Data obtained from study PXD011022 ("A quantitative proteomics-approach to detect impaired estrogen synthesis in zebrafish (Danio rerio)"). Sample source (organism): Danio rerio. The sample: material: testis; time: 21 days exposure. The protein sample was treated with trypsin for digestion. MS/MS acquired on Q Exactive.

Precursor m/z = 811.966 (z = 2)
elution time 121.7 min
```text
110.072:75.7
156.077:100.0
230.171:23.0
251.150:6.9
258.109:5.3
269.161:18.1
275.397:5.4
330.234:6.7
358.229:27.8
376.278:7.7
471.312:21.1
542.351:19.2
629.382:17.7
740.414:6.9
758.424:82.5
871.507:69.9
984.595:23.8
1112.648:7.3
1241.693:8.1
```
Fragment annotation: 156.077 (y1+ +H), 269.161 (y2+ +L), 358.229 (b1+ +[TMT6plex]-Q), 471.312 (b2+ +L), 542.351 (b3+ +A), 629.382 (b4+ +S), 758.424 (b5+ +E), 871.507 (b6+ +L), 984.595 (b7+ +L), 1112.648 (b8+ +Q), 1241.693 (b9+ +E), 251.150 (y2-H2O+), 740.414 (b5-H2O+), 330.234 (a1+), 258.109 (QE internal), 110.072 (H immonium), 230.171 (cleaved tag)
Hits:
1) [TMT6plex]-QLASELLQELLH (firm)
Mods: a TMT 6/10/11-plex tag on the N-terminus | Monoisotopic mass: 1621.9242 Da | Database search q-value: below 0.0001 | Observed mass: 1621.917 Da | Stretches of unproven order: none